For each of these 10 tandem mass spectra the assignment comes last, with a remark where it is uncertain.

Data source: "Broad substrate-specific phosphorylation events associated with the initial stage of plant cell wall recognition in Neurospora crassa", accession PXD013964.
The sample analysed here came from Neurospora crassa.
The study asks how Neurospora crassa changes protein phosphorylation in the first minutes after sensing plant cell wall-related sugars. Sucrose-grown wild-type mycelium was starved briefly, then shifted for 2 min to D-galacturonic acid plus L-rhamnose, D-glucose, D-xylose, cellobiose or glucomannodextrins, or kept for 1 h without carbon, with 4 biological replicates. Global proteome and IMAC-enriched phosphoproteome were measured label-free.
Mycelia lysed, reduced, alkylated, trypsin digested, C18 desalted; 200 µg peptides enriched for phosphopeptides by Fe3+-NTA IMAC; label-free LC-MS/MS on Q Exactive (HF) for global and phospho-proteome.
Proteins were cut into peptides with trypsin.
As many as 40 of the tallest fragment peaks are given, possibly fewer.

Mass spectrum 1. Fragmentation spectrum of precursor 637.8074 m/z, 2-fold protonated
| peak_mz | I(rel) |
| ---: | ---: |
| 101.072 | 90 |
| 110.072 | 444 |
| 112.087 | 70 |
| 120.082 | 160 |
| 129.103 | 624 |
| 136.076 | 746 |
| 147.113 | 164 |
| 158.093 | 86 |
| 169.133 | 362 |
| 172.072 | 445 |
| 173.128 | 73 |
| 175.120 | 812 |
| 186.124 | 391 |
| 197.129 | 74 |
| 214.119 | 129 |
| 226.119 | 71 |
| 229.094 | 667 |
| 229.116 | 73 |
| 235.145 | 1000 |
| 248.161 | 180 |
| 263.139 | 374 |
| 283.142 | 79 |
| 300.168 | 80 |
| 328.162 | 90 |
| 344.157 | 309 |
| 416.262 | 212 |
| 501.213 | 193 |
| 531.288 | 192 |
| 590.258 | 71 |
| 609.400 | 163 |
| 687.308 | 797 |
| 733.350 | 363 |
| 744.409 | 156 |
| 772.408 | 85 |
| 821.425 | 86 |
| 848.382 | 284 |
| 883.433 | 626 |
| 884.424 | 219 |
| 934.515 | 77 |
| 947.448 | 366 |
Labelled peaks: {"y1 +R": 175.120, "y3 +LQ": 416.262, "y4 +D": 531.288, "y6 +SD": 733.350, "y7 +D": 848.382, "y8 +V": 947.448, "b2 +NG": 172.072, "b3 +G": 229.094, "b4 +V": 328.162, "y1-NH3": 158.093, "a4": 300.168, "int. GGV": 214.119, "imm Q": 101.072, "imm R-NH3": 112.087}
Best match: NGGVVDSDDLQR [fairly confident]
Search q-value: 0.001

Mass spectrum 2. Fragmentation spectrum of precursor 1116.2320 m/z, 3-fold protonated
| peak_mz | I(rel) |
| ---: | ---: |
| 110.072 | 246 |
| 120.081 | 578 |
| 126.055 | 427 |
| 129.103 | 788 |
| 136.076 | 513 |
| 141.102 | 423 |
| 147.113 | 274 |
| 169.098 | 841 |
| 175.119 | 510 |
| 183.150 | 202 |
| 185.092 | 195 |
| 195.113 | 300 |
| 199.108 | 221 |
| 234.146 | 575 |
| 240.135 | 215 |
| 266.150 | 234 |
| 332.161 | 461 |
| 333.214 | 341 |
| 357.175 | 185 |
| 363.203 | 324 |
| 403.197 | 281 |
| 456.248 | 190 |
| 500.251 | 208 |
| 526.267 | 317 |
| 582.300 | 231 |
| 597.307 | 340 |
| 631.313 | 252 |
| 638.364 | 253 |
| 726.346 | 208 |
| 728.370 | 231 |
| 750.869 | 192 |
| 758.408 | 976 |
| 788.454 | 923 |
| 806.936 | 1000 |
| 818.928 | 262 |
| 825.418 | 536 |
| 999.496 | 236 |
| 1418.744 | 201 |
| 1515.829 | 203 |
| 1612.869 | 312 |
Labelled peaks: {"y1 +K": 147.113, "y2 +S": 234.146, "y3 +V": 333.214, "y8": 788.454, "y14": 1418.744, "y15 +P": 1515.829, "y15^2+": 758.408, "y16 +P": 1612.869, "y16^2+": 806.936, "b12^2+": 631.313, "b15^2+ +APA": 750.869, "y1-H2O": 129.103, "b7-H3PO4": 638.364, "b17-H3PO4^2+": 818.928, "int. PA-CO": 141.102, "int. PA": 169.098, "int. SP": 185.092, "int. PP": 195.113, "int. PT": 199.108, "int. APA": 240.135, "int. PAP": 266.150, "int. PAY": 332.161, "int. PAPP": 363.203, "int. PAYA": 403.197, "int. PTSAV": 456.248, "int. PPAYA": 500.251, "int. PPPAY": 526.267, "int. PPPAYA": 597.307, "imm Y": 136.076}
Best match: S[+79.9663]GKKSPAPPPAYAPAYAPPPAYEAVPTSAVVSK [tentative]; SGKKS[+79.9663]PAPPPAYAPAYAPPPAYEAVPTSAVVSK [doubtful]

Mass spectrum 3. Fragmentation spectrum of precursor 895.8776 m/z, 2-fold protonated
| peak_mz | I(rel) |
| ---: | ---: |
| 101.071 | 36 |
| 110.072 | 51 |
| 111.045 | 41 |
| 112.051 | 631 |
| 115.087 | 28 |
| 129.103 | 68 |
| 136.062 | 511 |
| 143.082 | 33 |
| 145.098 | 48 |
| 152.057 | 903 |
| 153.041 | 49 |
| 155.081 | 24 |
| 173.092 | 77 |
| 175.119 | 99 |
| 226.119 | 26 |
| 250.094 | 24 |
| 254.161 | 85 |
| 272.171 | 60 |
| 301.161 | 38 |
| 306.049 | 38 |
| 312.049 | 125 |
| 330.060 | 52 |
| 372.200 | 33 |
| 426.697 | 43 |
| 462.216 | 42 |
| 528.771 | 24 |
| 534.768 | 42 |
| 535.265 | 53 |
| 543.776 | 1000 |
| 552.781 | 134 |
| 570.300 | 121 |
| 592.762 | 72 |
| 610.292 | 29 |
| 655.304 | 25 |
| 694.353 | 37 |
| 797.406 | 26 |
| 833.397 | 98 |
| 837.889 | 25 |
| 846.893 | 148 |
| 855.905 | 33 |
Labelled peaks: {"y1 +R": 175.119, "y5": 610.292, "y10^2+": 592.762, "b2 +TA": 173.092, "y8-H3PO4": 833.397, "y10-H3PO4^2+": 543.776, "b2-H2O": 155.081, "a2": 145.098, "precursor-H3PO4^2+": 846.893, "imm Q": 101.071}
Best match: TATMSDPRPGS[+79.9663]SGQYR [leaning]; TATMSDPRPGSS[+79.9663]GQYR [doubtful]

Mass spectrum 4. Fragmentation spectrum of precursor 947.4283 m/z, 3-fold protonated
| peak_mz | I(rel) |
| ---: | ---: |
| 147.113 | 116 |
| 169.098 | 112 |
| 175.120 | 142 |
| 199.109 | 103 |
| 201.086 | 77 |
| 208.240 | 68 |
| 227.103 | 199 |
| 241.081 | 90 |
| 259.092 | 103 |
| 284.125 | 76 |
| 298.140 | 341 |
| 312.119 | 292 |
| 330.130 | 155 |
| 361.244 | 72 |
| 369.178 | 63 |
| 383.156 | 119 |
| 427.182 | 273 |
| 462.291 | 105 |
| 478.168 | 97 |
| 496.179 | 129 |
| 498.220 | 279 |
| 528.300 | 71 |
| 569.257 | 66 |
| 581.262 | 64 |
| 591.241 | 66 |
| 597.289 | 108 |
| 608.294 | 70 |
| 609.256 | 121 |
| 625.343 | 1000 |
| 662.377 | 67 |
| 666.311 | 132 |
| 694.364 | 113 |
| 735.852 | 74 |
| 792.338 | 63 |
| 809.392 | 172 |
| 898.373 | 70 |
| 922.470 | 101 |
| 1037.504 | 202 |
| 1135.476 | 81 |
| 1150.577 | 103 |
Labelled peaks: {"y1 +K": 147.113, "y3 +TL": 361.244, "y4 +T": 462.291, "y6 +AE": 662.377, "b2 +EE": 259.092, "b3 +A": 330.130, "b5 +AP": 498.220, "b6 +A": 569.257, "b9 +EEA": 898.373, "b2-H2O": 241.081, "b3-H2O": 312.119, "b4-H2O": 383.156, "int. PAE": 298.140, "int. EAAP": 369.178, "int. PAEE": 427.182, "int. PAEEAV": 597.289}
Best match: EEAAPAEEAVSVAPEAETTS[+79.9663]EAETTLK [doubtful]; EEAAPAEEAVSVAPEAETT[+79.9663]SEAETTLK [doubtful]; EEAAPAEEAVSVAPEAET[+79.9663]TSEAETTLK [doubtful]; EEAAPAEEAVS[+79.9663]VAPEAETTSEAETTLK [doubtful]

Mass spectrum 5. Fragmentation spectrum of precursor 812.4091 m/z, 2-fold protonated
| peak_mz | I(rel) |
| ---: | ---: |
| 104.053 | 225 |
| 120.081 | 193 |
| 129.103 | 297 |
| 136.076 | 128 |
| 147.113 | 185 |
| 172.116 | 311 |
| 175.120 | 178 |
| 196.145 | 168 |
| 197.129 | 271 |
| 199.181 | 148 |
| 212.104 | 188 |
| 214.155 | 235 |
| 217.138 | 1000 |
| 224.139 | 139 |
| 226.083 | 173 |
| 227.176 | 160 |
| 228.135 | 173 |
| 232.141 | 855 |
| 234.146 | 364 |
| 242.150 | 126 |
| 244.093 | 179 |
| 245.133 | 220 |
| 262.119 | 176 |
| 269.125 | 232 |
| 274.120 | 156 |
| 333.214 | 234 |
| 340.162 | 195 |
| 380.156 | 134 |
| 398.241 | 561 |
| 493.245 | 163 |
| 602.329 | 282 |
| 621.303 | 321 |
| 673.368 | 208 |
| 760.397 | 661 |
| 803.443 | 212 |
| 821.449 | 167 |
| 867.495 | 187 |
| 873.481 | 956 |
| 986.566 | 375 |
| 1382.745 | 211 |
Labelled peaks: {"y1 +K": 147.113, "y4 +PGP": 398.241, "y9": 867.495, "y1-H2O": 129.103, "a2": 274.120}
Best match: DWGGNNLAVDLAPGPK [tentative]

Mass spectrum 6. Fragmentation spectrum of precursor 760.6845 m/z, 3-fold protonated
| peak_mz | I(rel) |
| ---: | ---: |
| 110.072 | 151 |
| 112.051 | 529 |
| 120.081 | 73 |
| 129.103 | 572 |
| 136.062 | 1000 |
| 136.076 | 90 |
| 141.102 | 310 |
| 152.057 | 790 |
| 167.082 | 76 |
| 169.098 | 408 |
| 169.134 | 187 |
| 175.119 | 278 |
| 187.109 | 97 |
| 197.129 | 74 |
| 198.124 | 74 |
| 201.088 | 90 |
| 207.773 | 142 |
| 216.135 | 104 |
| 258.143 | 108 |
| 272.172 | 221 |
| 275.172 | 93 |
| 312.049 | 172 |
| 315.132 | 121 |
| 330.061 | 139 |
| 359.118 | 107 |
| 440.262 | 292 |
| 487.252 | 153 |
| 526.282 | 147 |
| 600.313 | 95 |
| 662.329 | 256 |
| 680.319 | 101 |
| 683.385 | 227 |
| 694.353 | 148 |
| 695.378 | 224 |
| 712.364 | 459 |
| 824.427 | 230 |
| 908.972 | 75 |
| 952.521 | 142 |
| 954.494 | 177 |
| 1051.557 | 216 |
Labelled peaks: {"y1 +R": 175.119, "y7": 683.385, "y10 +PSS": 954.494, "y11 +P": 1051.557, "y11^2+": 526.282, "b2 +AP": 169.098, "a2": 141.102}
Best match: APVTATRTS[+79.9663]PS[+79.9663]PPSSPGPAVSR [doubtful]; APVT[+79.9663]ATRTS[+79.9663]PSPPSSPGPAVSR [doubtful]; APVT[+79.9663]ATRTSPS[+79.9663]PPSSPGPAVSR [doubtful]

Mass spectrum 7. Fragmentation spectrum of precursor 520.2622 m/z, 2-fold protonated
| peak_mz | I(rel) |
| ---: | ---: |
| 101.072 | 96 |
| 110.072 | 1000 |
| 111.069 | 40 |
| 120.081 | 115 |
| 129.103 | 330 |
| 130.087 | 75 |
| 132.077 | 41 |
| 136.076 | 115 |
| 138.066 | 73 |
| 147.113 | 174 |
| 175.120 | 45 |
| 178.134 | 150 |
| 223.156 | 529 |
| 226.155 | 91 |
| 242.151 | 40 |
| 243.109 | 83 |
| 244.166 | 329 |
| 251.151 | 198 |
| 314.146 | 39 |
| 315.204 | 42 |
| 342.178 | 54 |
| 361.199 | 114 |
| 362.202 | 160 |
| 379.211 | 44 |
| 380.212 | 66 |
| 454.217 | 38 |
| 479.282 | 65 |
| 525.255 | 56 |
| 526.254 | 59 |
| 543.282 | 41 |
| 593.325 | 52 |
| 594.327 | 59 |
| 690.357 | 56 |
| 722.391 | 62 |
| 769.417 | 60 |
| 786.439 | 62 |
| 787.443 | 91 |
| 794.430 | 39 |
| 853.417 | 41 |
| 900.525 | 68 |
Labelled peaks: {"y1 +R": 175.120, "y6": 690.357, "y7 +Y": 853.417, "imm Q": 101.072, "imm Y": 136.076}
Best match: VSYSQAQTR [fairly confident]
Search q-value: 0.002

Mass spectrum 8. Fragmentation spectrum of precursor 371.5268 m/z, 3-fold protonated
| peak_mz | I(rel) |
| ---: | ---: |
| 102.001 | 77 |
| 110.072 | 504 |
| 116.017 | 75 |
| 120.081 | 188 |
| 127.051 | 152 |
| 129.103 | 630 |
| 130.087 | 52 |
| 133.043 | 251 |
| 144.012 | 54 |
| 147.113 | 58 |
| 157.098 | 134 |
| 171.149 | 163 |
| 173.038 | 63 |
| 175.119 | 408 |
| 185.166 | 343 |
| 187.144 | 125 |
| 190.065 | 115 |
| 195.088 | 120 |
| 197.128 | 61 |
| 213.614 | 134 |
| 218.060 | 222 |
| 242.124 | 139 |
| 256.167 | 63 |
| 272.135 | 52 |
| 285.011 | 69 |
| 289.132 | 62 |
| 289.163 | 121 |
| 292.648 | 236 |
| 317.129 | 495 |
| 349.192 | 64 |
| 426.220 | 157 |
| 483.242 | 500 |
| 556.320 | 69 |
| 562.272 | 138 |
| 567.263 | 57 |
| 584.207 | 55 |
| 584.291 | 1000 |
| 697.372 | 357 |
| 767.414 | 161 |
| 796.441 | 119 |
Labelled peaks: {"y1 +R": 175.119, "y2 +N": 289.163, "y3 +H": 426.220, "y3^2+": 213.614, "y4 +G": 483.242, "y4^2+": 242.124, "y5 +T": 584.291, "y5^2+": 292.648, "y6 +I": 697.372, "y6^2+": 349.192, "y7 +V": 796.441, "b2 +C[+57.0215]G": 218.060, "b3 +V": 317.129, "y2-NH3": 272.135, "y5-NH3": 567.263, "a1": 133.043, "a2": 190.065, "a3": 289.132, "int. GV-CO": 129.103, "int. GV": 157.098, "int. GH": 195.088, "int. GVV": 256.167, "imm H": 110.072}
Best match: C[+57.0215]GVVITGHNR [confident]
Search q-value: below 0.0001

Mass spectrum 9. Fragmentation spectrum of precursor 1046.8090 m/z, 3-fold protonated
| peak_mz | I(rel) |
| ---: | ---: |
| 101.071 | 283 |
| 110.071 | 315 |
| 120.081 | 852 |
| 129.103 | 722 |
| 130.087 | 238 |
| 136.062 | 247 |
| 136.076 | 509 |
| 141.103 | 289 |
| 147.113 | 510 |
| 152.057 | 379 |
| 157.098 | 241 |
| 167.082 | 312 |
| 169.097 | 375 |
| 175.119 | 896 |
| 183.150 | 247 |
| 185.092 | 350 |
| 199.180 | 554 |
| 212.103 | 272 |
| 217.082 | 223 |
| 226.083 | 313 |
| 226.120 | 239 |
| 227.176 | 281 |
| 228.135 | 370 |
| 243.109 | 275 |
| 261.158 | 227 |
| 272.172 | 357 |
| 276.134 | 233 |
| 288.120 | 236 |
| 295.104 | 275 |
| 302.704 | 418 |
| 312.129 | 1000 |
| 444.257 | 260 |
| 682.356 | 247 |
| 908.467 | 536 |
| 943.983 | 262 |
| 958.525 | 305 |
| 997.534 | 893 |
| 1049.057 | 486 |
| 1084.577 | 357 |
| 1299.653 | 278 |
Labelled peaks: {"y1 +R": 175.119, "y17^2+": 908.467, "y18^2+ +A": 943.983, "y20^2+ +PL": 1049.057, "y21^2+ +A": 1084.577, "y25^2+": 1299.653, "b2 +NQ": 243.109, "b2-NH3": 226.083, "b3-H3PO4": 312.129, "int. EGT": 288.120, "imm Q": 101.071}
Best match: NQS[+79.9663]MPSMDAPLAPEGTNMAPPRPPPEGLR [leaning]; NQSMPS[+79.9663]MDAPLAPEGTNMAPPRPPPEGLR [doubtful]

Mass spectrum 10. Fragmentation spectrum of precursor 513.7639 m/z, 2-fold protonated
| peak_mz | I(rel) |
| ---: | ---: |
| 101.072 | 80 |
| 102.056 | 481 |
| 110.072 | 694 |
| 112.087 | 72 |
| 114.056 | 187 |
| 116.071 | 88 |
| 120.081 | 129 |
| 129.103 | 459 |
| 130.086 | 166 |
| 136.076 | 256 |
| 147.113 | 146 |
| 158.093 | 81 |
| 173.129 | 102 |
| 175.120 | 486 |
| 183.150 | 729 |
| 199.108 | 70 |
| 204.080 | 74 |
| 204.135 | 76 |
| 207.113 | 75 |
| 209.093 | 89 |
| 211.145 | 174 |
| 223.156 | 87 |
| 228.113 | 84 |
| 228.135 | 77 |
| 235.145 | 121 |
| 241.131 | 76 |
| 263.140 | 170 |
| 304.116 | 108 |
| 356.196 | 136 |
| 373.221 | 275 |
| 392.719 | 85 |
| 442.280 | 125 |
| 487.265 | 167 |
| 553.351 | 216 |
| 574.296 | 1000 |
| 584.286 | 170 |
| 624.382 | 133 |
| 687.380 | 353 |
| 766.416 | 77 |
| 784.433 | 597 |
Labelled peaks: {"y1 +R": 175.120, "y3 +PT": 373.221, "y4 +N": 487.265, "y5 +S": 574.296, "y6 +I": 687.380, "y7 +P": 784.433, "y7^2+": 392.719, "b1 +[+42.0106]-A": 114.056, "y1-NH3": 158.093, "y3-NH3": 356.196, "y7-H2O": 766.416, "imm E": 102.056, "imm R-NH3": 112.087}
Best match: [+42.0106]-AEPISNPTR [confident]
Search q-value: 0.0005